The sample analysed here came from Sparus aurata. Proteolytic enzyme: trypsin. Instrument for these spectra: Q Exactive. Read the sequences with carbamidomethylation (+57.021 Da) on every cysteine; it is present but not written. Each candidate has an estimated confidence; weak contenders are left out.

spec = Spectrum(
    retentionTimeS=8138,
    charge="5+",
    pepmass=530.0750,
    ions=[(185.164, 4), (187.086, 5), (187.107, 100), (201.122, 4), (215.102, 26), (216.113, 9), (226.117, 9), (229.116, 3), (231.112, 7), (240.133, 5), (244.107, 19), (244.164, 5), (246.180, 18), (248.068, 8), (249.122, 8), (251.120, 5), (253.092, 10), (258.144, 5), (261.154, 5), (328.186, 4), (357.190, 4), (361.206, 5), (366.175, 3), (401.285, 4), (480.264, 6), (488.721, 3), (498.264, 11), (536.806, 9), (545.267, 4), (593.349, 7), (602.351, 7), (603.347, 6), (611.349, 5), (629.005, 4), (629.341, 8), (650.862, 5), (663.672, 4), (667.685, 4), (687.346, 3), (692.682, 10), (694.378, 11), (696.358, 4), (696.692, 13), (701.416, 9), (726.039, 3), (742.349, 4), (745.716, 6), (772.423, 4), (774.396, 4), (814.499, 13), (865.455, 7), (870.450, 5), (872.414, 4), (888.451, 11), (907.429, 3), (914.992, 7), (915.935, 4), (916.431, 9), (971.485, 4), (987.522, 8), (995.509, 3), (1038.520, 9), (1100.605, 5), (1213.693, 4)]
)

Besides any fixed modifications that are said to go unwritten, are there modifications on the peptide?
None.

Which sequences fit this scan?
DVLGSVSCVNQHHLLVNYLHDVK (confidence 99%)

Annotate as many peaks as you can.
mz,ion
187.107,a2+
215.102,b2+
240.133,int LGS-H2O
246.180,y2+
248.068,int SC
253.092,int HD
258.144,int LGS
328.186,b3+
361.206,y3+
366.175,int LHD
498.264,y4+
611.349,y5+
663.672,y16+++
692.682,y17+++
865.455,y14++
870.450,y7-H2O+
888.451,y7+
914.992,y15++
987.522,y8+
1038.520,y17++
1100.605,y9+
1213.693,y10+

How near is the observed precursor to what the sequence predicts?
The expected m/z is 530.0750, making the error +0.1 ppm.